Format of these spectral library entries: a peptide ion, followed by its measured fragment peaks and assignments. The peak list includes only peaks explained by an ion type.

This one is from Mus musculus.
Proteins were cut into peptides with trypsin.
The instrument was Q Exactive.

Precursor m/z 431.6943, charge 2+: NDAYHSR
87.056: 70 "a1", 88.040: 67 "D immonium", 110.072: 42 "H immonium", 136.076: 49 "Y immonium", 202.082: 38 "a2", 230.077: 100 "b2", 262.151: 73 "y2", 301.117: 24 "b3", 317.159: 56 "y5++", 374.673: 39 "y6++",
399.212: 91 "y3", 423.179: 54 "parent-NH3++", 562.273: 71 "y4", 633.312: 47 "y5"
Confidence: very high

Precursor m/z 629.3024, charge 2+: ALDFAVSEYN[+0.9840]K
88.040: 4 "D immonium", 120.081: 21 "F immonium", 129.102: 11 "y1-H2O", 130.086: 5 "y1-NH3", 136.075: 6 "Y immonium", 147.113: 9 "y1", 157.133: 100 "a2", 185.128: 45 "b2", 217.081: 5 "int SE", 229.117: 6 "int LD",
235.107: 17 "int DF-CO", 262.139: 5 "y2", 263.102: 11 "int DF", 300.154: 40 "b3", 334.139: 16 "int DFA", 425.203: 13 "y3", 495.168: 4 "int SEYN[+0.9840]", 518.259: 4 "b5", 554.245: 5 "y4", 641.280: 21 "y5",
740.342: 26 "y6", 811.386: 28 "y7", 958.458: 14 "y8", 959.458: 14 "y8 isotope", 1073.478: 34 "y9"
Confidence: very high